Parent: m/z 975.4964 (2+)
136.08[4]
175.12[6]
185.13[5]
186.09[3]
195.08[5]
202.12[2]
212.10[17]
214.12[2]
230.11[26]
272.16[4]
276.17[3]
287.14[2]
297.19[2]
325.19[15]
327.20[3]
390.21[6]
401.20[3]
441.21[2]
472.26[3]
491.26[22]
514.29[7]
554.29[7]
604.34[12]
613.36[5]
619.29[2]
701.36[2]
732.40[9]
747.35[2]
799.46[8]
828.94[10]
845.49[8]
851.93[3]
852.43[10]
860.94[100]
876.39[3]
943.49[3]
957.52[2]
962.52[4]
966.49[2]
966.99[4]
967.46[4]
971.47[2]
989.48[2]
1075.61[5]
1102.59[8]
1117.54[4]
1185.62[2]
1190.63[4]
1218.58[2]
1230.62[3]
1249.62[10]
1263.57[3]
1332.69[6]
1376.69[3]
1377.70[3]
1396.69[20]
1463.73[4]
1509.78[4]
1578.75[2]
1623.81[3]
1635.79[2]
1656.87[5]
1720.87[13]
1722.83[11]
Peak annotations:
175.12: y1
276.17: y2
390.21: y3
491.26: y4
604.34: y5
732.40: y6
845.49: y7
1102.59: y9
1249.62: y10
1396.69: y11
1509.78: y12
1623.81: y13
1720.87: y14
860.94: y14²⁺
230.11: b2
441.21: b4
554.29: b5
701.36: b6
1218.58: b10
1185.62: y10-CH4SO
1332.69: y11-CH4SO
1656.87: y14-CH4SO
828.94: y14-CH4SO²⁺
851.93: y14-H2O²⁺
852.43: y14-NH3²⁺
212.10: b2-H2O
202.12: a2
943.49: parent-CH4SO²⁺
966.49: parent-H2O²⁺
325.19: internal-PNI
472.26: internal-PNIF
619.29: internal-PNIFM(+15.99)
747.35: internal-PNIFM(+15.99)Q
966.99: parent-H2O²⁺ 13C
Sequence: TQPNIFM(+15.99)QELQITNTR - very strong
Formula: C83H136N24O28S; Theoretical neutral mass: 1948.9677 Da; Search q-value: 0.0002; From protein: LD12115p (Dmel\CG7289, Q9VQ60); Location: 182-197; Neutral mass: 1948.978 Da; Stretches of unproven order: T1-Q2, Q8-E9

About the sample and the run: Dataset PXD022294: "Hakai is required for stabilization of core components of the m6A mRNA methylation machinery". Taxonomy: Drosophila melanogaster. Sample details: strain: S2R+; material: cells; silac mix: Hakai knockdown (heavy) vs lacZ control knockdown (light), forward. Protease for the digest: trypsin. Instrument used: Q Exactive Plus. Fragmentation used: HCD.